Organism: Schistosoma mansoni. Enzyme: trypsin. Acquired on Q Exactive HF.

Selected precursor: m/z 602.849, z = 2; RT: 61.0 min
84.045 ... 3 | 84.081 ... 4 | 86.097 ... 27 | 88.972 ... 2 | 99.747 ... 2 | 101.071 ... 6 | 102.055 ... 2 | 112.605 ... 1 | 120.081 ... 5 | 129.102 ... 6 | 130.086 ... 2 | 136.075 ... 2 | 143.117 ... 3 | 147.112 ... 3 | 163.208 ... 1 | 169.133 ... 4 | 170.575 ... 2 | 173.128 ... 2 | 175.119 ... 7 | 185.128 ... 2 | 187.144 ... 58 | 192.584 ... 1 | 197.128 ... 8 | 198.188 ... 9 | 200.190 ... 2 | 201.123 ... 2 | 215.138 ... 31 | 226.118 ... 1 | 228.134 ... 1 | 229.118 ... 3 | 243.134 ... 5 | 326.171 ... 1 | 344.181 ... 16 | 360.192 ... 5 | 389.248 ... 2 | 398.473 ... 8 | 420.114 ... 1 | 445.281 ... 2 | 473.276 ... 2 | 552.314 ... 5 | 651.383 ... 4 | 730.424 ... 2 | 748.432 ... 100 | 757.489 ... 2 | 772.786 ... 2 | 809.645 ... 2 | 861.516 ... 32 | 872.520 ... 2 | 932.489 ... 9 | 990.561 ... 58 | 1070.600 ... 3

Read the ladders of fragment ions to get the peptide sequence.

Precursor m/z = 602.849, charge = 2+, neutral mass = 1203.683 Da.

The y series goes from the C-terminus, and its starting value is water plus a proton (19.018):
y1 175.119: +156.101 = R
y3 389.248: +214.129 = tentatively L/I + T, order unknown
y4 552.314: +163.066 = Y
y5 651.383: +99.069 = V
y6 748.432: +97.049 = P
y7 861.516: +113.084 = L/I
y8 990.561: +129.045 = E
Spacing between the final y ion and MH+: 214.13 = tentatively L/I + T, order unknown

b-ion series, N-terminus onward, starting at 1.007 (a proton):
b2 215.138: +214.131 = tentatively L/I + T, order unknown
b3 344.181: +129.043 = E

Partial sequence: [214.131 Da]ELPVY[214.129 Da]R. Read L as L or I.

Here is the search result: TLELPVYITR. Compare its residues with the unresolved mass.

TL weighs 214.132, for the gap of 214.131.
IT weighs 214.132, for the gap of 214.129.
The peptide's calculated mass is 1203.686 Da.

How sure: 99%
Fragment ions:
84.05 Imm-E-H2O
86.10 Imm-L/I
102.06 Imm-E
136.08 Imm-Y
175.12 y1
187.14 a2
197.13 b2-H2O
215.14 b2
243.13 LE internal
326.17 b3-H2O
344.18 b3
360.19 PVY internal
389.25 y3
473.28 LPVY internal
552.31 y4
651.38 y5
730.42 y6-H2O
748.43 y6
861.52 y7
990.56 y8